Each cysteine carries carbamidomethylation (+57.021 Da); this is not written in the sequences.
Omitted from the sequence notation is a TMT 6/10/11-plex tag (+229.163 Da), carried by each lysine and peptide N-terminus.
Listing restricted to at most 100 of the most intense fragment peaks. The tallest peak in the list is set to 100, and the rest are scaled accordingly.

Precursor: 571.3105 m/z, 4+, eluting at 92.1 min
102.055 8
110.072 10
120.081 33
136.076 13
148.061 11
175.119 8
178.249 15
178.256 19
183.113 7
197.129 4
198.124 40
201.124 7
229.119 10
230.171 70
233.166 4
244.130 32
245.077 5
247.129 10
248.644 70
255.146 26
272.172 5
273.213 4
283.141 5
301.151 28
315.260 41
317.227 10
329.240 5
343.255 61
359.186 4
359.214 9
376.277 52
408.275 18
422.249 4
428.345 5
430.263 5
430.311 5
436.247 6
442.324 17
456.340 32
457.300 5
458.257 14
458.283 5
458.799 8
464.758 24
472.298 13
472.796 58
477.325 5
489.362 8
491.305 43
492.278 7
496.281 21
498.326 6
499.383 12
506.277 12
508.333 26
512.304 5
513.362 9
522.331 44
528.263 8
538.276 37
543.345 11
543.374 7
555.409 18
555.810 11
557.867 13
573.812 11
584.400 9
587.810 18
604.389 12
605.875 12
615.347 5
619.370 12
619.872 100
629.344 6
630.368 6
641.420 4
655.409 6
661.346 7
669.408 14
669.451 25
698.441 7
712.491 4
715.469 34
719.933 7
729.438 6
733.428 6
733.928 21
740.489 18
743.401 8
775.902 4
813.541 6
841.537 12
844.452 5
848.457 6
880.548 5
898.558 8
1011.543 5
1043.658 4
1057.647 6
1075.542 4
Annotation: 376.277 y1 +K | 491.305 y2 +D | 604.389 y3 +I | 733.428 y4 +E | 848.457 y5 +D | 436.247 b5++ | 464.758 b6++ +G | 1075.542 b7 +M[Oxidation] | 538.276 b7++ | 587.810 b8++ +V | 661.346 b9++ +F | 1011.543 b7-CH4SO | 102.055 imm. E | 120.081 imm. F | 230.171 tag ion
Proposed peptide: RVEQEGM[Oxidation]VFLDEIDK
Estimated confidence: 99%
Other possibilities: none
Elemental formula: C94[13C]8H166N22[15N]2O32S; Calculated mass: 2281.2030 Da; Precursor error: +4.3 ppm; Intensity explained: 21%; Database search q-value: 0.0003; Residues the ladder does not order: R1-E5

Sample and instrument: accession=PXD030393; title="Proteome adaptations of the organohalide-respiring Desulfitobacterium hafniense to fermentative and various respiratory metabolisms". The analysed material came from Desulfitobacterium hafniense DCB-2. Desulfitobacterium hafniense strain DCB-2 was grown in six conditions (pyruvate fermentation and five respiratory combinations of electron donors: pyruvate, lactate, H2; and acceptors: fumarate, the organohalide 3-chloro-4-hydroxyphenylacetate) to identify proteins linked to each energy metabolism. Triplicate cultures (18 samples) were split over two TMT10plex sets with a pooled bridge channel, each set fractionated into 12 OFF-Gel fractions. Recorded for this sample: strain: DCB-2; material: cells; extract: OFF-Gel peptide fraction; fraction: 01. Protein cleavage by trypsin. Spectra were acquired by HCD fragmentation; the instrument was Orbitrap Fusion Lumos.